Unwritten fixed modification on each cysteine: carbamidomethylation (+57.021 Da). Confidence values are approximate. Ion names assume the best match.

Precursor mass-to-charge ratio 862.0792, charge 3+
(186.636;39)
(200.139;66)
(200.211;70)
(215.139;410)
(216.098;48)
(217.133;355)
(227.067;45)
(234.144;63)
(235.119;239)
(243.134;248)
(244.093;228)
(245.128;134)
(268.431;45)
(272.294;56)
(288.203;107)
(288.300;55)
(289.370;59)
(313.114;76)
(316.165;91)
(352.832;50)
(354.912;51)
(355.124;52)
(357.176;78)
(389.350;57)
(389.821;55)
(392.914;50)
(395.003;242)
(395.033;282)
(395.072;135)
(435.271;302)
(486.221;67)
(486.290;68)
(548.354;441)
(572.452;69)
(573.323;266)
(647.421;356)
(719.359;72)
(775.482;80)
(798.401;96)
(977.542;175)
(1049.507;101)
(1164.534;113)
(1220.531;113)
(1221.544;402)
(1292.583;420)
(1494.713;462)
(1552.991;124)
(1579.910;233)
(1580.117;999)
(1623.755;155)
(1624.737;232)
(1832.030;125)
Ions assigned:
- 288.20: y2
- 435.27: y3
- 548.35: y4
- 647.42: y5
- 775.48: y6
- 977.54: y8
- 1494.71: y13
- 1623.76: y14
- 243.13: b2
- 486.22: b4
- 1292.58: b11
- 215.14: a2
- 357.18: internal-DQL
Interpretation: LEDQLQPHESDNSNDSQVIFLR
Posterior probability: 99%
Precursor error: -1.7 ppm
Backbone bonds with an ion: 11 of 21
Taxon: Schistosoma mansoni

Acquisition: Source species: Schistosoma mansoni. Experimental condition: material: esophageal fragment of adult worm; time: adult, 45 days after mouse infection. Enzymatic digestion was performed using trypsin. Acquisition was done on Q Exactive HF.